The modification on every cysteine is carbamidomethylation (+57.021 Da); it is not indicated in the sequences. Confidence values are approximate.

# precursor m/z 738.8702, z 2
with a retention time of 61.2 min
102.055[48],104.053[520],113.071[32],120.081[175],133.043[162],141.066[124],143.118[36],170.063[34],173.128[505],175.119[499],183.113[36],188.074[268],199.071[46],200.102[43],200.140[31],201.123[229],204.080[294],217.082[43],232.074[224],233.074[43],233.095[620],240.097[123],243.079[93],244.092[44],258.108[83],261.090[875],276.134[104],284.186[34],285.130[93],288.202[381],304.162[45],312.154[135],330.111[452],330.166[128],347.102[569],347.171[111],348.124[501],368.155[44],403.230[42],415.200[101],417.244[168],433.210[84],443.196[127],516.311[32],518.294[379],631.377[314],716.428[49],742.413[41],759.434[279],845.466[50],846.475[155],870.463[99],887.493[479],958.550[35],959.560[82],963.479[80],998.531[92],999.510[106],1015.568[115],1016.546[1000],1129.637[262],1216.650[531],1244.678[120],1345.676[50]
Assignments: 175.119 (y1 +R), 288.202 (y2 +L), 417.244 (y3 +E), 518.294 (y4 +T), 631.377 (y5 +L), 759.434 (y6 +Q), 887.493 (y7 +Q), 1016.546 (y8 +E), 1216.650 (y10 +SI), 261.090 (b2 +ME), 348.124 (b3 +S), 742.413 (y6-NH3), 870.463 (y7-NH3), 998.531 (y8-H2O), 999.510 (y8-NH3), 243.079 (b2-H2O), 330.111 (b3-H2O), 443.196 (b4-H2O), 233.095 (a2), 173.128 (internal SI-CO), 183.113 (internal SI-H2O), 199.071 (internal ES-H2O), 201.123 (internal SI), 217.082 (internal ES), 240.097 (internal EQ-H2O), 258.108 (internal EQ), 312.154 (internal ESI-H2O), 330.166 (internal ESI), 102.055 (imm(E)), 104.053 (imm(M))
ID: MESIEQQLTELR (almost certain, 99%)
Mods: none
Molecular formula: C61H105N17O23S
Precursor error: -2.1 ppm
Intensity explained: 70%
Protein: DNA ligase (ligA, Q8XBL5)
Protein's organism: Escherichia coli
Neutral mass: 1475.726 Da
Order taken from the database: M1-E2
Looks chimeric with: CADLGLETVIVER, charge 2, m/z 737.88; its peaks: 232.074 (b2), 304.162 (y2), 347.102 (b3), 403.230 (y3), 516.311 (y4), 716.428 (y6), 845.466 (y7), 958.550 (y8)

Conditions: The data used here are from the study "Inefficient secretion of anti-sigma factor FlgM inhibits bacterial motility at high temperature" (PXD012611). In terms of species, the sample is from Escherichia coli. The sample: run type: fraction series; material: cells; pool: peptides of all growth temperatures (37°C and 42°C); extract: high pH reversed-phase peptide fraction. Enzyme: trypsin. Instrument of acquisition: Q Exactive.